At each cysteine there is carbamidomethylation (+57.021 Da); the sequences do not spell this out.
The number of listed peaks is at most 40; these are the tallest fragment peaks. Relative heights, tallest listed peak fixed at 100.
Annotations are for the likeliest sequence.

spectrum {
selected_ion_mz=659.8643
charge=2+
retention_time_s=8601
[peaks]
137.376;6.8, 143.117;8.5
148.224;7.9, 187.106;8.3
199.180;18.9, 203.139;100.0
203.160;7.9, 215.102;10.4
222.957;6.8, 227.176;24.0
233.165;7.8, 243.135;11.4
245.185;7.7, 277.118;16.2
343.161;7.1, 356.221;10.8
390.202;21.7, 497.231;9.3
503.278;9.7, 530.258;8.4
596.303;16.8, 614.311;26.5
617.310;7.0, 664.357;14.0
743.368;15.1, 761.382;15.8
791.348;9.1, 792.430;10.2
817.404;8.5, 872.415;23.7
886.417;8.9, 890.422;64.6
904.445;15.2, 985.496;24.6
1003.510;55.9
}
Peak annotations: {"y2 +LA": 203.139, "b2 +VD": 215.102, "b3 +Q": 343.161, "b6 +GTL": 614.311, "b7 +F": 761.382, "b8 +E": 890.422, "b9 +L": 1003.510, "b6-H2O": 596.303, "b7-H2O": 743.368, "b8-H2O": 872.415, "b9-H2O": 985.496, "a2": 187.106, "int(LI-CO)": 199.180, "int(LI)": 227.176, "int(EL)": 243.135, "int(FE)": 277.118, "int(LFE)": 390.202}
Call: VDQGTLFELILA
Confidence: 0.99
PTMs: none | Molecular formula: C61H99N13O19 | Calculated monoisotopic mass: 1317.7180 Da | Backbone bonds with an ion: 7 of 11 | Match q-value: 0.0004 | Protein match: S-phase kinase-associated protein 1 (Skp1, G3H2C9) | Location: 95-106 | Protein's organism: Cricetulus griseus | Observed mass: 1317.714 Da | Cleavage: one end was not made by the enzyme | Order not shown by the fragments: V1-D2, G4-L6, L11-A12

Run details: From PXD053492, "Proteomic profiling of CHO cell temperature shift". Species: Cricetulus griseus. The sample: strain: CHO-K1 (monoclonal antibody producing); material: cells; medium: SFM-II; treatment: temperature shift to 31 °C. Protease used: trypsin. Mass spectrometer: Orbitrap Eclipse. Fragmentation method: HCD.